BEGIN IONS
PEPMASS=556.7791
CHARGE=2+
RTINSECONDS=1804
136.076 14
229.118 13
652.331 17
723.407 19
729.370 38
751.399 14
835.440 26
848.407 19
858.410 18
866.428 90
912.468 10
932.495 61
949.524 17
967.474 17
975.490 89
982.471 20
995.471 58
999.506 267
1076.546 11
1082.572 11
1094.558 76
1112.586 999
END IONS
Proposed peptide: HPRFNVDEV (99%)
Formula: C49H73N15O15
Calculated monoisotopic mass: 1111.5411 Da
Mass error: +2.3 ppm
Matched intensity: 17%
Backbone bonds with an ion: 5 of 8
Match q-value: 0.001
From protein: DNA replication factor Cdt1 (CDT1, Q9H211)
Position in protein: 332-340
Protein's organism: Homo sapiens
Assignments: 229.12 = y_2-H2O+, 652.33 = b_5+, 723.41 = a_6+, 751.40 = b_6+, 866.43 = b_7+, 967.47 = a_8+, 975.49 = y_8+, 995.47 = b_8+

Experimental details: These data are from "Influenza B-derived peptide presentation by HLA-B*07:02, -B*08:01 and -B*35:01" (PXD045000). Species: Homo sapiens. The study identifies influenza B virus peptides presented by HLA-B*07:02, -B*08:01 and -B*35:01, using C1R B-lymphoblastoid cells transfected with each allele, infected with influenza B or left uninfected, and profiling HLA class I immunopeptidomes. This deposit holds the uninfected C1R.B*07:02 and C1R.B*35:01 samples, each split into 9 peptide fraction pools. Sample details: strain: C1R.B*07:02; material: B-lymphoblastoid cells; genotype: transfected with HLA-B*07:02; treatment: uninfected; extract: HLA class I peptides immunopurified with W6/32 antibody; fraction: pool 5. Enzyme: none (no digestion step). Analysis was carried out on Q Exactive.